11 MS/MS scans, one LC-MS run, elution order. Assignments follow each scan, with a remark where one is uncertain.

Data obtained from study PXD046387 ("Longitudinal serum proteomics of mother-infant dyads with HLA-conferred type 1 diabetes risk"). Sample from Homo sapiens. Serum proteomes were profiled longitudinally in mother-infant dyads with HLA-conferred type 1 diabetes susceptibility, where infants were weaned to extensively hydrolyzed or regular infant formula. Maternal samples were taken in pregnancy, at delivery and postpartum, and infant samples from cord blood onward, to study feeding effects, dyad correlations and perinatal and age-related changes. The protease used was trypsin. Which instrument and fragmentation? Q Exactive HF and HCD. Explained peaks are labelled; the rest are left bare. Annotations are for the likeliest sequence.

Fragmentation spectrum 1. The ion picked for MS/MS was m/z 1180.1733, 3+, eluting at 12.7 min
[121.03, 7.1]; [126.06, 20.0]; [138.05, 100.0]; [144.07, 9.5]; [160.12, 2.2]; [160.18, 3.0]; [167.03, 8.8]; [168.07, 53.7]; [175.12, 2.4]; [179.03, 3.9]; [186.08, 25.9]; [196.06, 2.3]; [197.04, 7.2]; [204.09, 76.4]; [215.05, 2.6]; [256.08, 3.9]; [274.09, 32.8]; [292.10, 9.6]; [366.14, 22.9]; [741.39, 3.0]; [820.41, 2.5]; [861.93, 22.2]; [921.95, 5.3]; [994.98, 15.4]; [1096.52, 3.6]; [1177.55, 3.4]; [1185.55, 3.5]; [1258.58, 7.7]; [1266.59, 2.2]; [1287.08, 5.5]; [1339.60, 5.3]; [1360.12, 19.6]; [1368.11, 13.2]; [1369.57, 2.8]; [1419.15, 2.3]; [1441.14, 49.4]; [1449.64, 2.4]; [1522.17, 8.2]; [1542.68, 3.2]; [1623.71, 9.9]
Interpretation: no peptide assigned
Neutral mass: 3537.498 Da

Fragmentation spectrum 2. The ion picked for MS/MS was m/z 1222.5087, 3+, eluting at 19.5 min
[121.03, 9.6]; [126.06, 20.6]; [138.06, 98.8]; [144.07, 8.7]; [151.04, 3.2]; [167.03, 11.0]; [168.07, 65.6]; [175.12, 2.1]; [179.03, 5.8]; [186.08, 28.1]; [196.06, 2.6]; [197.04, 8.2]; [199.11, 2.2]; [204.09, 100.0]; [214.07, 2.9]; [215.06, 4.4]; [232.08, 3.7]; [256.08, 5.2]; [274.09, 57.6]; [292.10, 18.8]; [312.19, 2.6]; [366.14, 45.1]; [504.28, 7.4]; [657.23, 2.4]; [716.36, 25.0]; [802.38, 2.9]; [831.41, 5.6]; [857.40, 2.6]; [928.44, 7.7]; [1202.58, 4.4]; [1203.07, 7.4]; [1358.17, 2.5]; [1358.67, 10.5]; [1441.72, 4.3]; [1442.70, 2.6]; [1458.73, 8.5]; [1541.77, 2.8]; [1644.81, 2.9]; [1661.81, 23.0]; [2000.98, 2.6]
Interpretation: not identified
Neutral mass: 3664.504 Da

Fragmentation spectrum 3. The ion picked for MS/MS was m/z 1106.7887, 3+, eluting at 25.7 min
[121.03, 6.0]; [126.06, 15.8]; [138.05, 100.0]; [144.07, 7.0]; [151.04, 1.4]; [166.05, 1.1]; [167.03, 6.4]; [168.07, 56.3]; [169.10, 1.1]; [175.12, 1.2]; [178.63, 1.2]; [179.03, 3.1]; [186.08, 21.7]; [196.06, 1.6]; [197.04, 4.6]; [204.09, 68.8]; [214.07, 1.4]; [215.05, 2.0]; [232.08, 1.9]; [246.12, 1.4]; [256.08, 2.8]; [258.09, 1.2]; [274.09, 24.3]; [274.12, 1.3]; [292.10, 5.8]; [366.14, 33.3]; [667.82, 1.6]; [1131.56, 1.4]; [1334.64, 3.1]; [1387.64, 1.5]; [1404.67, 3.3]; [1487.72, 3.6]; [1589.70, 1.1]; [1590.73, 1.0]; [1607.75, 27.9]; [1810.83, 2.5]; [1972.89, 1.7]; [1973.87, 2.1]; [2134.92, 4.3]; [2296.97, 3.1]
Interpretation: no confident match
Neutral mass: 3317.344 Da

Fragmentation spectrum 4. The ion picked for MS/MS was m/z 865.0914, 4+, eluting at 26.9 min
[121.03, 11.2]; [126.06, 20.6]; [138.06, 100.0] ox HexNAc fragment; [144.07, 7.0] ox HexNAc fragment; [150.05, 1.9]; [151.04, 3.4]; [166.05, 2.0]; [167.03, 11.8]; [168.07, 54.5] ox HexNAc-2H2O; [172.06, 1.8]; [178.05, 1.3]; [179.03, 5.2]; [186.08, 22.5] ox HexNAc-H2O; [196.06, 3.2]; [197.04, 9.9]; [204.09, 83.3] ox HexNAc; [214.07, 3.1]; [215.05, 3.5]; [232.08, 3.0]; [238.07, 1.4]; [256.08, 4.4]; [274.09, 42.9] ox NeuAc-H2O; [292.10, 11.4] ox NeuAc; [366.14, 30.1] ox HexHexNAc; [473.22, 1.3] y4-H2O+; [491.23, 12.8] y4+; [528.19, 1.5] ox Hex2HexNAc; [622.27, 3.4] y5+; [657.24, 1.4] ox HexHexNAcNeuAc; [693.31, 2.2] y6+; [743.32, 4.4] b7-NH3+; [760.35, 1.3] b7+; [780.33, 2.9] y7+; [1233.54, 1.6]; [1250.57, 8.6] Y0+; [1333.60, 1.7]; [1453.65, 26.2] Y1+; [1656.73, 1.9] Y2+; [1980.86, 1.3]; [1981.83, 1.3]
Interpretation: LGN(HexNAc4Hex5NeuAc2)WSAMPSC(cam)K as its M+2 isotope (prob. 0.90)
Protein: Beta-2-glycoprotein 1 (APOH, P02749); Neutral mass: 3456.336 Da (M+2 peak)

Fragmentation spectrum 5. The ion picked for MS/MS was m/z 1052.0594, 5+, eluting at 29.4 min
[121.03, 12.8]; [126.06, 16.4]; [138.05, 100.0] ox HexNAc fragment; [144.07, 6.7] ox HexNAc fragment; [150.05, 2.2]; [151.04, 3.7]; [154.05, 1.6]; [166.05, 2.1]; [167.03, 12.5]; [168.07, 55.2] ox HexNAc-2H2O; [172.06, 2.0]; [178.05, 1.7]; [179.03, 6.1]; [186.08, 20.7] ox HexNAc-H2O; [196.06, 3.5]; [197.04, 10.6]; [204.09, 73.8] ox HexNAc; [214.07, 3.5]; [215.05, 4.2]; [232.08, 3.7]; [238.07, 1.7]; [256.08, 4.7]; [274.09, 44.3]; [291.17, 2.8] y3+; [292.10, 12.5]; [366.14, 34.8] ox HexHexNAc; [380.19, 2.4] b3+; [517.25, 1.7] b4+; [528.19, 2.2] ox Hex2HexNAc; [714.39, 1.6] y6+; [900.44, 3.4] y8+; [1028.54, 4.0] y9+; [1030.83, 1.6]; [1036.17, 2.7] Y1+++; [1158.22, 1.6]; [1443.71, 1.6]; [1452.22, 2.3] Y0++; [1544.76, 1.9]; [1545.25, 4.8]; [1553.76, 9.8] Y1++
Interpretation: ELHHLQEQNVSNAFLDKGEFYIGSK carrying about 2353 Da of N-glycan of unsettled composition (prob. 0.90)
Neutral mass: 5255.261 Da

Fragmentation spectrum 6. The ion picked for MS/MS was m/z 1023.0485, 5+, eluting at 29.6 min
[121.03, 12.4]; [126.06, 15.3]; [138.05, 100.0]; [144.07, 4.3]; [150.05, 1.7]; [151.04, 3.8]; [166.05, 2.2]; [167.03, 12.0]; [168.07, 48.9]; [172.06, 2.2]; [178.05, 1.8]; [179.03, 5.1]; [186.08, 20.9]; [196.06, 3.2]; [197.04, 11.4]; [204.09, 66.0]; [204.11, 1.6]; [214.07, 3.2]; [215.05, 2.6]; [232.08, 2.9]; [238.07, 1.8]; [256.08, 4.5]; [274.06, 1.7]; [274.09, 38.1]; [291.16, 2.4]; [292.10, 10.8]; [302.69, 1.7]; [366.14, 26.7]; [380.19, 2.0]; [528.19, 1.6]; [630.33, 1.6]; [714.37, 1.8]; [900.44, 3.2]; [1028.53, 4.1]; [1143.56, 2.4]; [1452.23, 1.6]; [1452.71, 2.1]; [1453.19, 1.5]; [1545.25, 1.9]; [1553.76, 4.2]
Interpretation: unassigned
Neutral mass: 5110.206 Da

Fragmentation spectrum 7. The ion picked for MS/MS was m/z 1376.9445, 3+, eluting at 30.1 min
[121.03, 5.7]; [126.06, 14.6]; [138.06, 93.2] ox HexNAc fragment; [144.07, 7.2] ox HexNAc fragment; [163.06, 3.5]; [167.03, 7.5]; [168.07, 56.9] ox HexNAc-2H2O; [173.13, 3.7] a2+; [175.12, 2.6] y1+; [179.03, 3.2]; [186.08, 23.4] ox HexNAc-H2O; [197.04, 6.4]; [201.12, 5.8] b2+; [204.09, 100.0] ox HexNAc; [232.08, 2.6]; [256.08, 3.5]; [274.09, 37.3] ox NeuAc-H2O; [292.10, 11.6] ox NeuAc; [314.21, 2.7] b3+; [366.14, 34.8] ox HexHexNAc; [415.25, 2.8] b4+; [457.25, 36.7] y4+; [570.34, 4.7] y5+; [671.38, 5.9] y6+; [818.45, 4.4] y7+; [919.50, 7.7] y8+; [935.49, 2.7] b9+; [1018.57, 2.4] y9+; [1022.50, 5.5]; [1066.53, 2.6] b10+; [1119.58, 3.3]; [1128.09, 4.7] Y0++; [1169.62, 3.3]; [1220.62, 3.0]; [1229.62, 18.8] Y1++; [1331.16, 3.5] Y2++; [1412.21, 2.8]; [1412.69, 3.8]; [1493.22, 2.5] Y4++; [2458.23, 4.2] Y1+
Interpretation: TVLTPATNHMGN(HexNAc3Hex6NeuAc1)VTFTIPANR as its M+1 isotope (prob. 0.90)
Protein: Complement C3 (C3, P01024); Neutral mass: 4127.812 Da (M+1 peak)

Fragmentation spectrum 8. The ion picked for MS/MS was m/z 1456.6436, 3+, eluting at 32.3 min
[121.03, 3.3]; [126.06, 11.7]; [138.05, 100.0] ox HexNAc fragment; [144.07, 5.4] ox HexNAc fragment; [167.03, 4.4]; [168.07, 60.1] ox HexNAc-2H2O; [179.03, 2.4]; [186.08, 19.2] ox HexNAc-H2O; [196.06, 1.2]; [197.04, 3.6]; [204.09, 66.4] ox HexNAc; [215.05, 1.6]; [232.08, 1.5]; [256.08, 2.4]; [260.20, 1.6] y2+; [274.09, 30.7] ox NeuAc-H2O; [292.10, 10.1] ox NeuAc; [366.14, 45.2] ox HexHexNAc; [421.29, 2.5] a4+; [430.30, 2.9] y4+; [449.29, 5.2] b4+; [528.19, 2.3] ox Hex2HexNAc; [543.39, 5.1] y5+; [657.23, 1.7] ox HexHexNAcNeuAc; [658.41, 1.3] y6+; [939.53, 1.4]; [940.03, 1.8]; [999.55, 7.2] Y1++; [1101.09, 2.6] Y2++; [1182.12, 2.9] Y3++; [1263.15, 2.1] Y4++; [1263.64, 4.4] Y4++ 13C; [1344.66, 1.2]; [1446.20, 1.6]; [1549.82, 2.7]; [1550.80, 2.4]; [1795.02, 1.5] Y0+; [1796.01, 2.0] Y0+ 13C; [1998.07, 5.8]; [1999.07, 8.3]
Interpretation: VVLHPNYSQVDIGLIK carrying about 2571 Da of N-glycan of unsettled composition, taking the precursor as the M+2 isotope peak (prob. 0.90)
Neutral mass: 4366.909 Da

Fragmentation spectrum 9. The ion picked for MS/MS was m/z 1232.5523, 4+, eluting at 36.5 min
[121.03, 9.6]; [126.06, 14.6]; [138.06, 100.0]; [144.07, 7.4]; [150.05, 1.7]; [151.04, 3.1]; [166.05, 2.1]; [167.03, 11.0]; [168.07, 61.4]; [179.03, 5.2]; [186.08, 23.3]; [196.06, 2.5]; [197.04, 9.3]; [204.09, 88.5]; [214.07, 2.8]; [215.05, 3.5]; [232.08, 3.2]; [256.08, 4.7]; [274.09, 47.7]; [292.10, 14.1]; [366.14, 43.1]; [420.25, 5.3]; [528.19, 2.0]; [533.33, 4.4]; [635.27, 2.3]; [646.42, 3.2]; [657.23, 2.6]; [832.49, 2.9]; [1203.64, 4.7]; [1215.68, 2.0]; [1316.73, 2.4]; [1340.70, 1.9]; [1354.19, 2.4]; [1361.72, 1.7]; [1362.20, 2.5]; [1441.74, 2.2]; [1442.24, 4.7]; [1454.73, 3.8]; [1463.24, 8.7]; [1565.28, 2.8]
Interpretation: no reliable match
Neutral mass: 4926.180 Da

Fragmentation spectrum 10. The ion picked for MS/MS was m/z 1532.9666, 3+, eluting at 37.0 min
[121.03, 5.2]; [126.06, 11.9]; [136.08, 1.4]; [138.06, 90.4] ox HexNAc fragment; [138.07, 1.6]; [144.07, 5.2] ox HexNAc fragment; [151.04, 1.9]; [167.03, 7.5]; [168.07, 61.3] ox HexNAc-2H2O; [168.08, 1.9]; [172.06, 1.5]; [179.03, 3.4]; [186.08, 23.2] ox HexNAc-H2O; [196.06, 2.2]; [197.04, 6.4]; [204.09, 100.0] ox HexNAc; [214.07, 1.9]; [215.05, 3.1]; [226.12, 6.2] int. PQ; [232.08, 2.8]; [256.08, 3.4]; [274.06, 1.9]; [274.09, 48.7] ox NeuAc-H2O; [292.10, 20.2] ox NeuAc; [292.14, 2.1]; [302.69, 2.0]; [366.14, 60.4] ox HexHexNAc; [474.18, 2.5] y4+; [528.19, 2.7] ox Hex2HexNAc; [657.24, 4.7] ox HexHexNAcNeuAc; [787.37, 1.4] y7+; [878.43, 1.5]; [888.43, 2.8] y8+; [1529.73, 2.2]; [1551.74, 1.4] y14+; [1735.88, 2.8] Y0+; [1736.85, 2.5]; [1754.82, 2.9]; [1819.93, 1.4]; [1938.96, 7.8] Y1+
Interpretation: ALPQPQN(HexNAc5Hex6NeuAc3)VTSLLGC(cam)TH (prob. 0.90)
Protein: Hemopexin (HPX, P02790); Neutral mass: 4595.878 Da

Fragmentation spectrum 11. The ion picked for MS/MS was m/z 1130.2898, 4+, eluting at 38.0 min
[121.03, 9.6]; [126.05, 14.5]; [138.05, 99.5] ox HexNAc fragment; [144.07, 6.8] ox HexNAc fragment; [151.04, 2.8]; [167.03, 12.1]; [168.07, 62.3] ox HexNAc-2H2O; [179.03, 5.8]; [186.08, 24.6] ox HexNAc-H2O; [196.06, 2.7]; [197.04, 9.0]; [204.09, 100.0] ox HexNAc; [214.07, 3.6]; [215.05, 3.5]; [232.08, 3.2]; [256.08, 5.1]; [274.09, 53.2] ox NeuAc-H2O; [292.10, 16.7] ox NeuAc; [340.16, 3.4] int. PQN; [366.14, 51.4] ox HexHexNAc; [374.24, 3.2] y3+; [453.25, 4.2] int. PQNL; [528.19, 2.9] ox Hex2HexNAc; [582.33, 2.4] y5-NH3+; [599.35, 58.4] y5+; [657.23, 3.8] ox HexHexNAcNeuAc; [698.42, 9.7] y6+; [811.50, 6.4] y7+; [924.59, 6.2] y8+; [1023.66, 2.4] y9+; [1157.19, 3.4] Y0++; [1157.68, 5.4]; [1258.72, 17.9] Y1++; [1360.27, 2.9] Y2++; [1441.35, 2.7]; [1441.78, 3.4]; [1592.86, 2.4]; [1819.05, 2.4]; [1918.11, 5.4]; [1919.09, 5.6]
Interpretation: VGQLQLSHN(HexNAc4Hex5NeuAc2)LSLVILVPQNLK (prob. 0.90)
Protein: Plasma protease C1 inhibitor (SERPING1, P05155); Neutral mass: 4517.130 Da